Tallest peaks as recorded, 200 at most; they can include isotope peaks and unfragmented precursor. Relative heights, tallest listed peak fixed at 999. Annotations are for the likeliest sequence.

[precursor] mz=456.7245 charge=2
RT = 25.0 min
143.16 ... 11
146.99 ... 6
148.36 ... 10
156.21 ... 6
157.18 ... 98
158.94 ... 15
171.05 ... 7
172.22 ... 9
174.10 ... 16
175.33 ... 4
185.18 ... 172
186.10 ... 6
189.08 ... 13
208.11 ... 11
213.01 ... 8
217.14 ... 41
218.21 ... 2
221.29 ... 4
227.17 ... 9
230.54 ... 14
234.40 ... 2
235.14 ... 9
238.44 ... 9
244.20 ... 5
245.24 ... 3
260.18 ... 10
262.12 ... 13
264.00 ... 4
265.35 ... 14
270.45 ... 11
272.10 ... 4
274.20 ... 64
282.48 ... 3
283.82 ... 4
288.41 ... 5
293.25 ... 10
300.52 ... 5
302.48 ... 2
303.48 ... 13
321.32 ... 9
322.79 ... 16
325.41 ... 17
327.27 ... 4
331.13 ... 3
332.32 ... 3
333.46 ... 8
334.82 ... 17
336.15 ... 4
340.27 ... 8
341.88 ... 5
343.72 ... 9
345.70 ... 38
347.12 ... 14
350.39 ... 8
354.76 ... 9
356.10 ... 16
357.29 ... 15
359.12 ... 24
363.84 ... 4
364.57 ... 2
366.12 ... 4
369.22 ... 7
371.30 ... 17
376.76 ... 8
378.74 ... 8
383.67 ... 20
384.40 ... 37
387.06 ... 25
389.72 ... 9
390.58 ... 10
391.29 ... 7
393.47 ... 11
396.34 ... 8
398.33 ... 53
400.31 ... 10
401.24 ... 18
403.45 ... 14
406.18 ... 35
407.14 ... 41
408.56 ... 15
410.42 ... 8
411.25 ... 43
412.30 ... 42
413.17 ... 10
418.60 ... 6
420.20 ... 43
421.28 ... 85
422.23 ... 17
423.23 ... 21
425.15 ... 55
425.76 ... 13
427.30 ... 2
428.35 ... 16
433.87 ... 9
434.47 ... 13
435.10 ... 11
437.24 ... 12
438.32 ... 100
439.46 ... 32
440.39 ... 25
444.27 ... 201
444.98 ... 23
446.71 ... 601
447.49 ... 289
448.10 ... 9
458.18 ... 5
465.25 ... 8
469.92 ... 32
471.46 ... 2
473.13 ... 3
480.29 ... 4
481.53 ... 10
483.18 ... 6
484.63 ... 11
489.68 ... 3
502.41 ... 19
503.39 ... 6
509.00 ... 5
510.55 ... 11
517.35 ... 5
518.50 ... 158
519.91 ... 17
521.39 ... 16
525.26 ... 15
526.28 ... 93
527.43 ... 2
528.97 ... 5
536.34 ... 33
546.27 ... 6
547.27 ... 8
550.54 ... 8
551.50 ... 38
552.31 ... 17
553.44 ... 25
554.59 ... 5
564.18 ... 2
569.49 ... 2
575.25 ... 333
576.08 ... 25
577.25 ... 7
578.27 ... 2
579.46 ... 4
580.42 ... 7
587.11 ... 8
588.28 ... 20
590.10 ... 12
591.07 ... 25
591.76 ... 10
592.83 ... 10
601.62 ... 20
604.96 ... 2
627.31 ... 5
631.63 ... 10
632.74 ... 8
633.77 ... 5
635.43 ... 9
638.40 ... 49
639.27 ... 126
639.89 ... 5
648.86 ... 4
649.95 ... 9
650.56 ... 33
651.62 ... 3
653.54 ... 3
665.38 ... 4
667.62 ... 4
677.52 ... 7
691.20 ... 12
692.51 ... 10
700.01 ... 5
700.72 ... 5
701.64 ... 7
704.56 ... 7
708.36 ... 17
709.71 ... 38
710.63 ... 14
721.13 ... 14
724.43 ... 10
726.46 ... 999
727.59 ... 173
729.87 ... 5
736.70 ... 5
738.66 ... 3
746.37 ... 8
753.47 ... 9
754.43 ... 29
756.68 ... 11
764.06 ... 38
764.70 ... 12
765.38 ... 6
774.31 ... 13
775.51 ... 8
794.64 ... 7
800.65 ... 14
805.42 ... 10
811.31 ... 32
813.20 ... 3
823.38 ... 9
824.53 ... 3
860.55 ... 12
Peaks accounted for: 411.25 y4, 526.28 y5 +D, 639.27 y6 +L, 754.43 y7 +D, 811.31 y8 +G, 406.18 y8 2+, 274.20 b3 +TGD, 387.06 b4 +L, 185.18 y2-H2O, 527.43 y5 M+1
Leading candidate: TGDLDAHIA, fairly confident
PTMs: none
Theoretical neutral mass: 911.4349 Da
Precursor mass error: -0.5 ppm
Share of listed intensity explained: 11%
Bonds covered: 5 of 8
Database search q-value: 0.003
Peptide ends: one end was not made by the enzyme
Order not fixed by the main ion series: A6-A9

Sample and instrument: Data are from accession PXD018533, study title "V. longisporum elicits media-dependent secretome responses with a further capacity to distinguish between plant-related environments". The sample was taken from Verticillium longisporum. Conditions of this sample: strain: Vl43; material: culture supernatant (exoproteome); medium: simulated xylem medium; time: 4 days in test medium after 4 days pre-culture. The proteins were cleaved with trypsin. Instrument: LTQ Orbitrap Velos (fragmentation by CID). Fragments were measured at unit resolution, so match them within 0.5 m/z.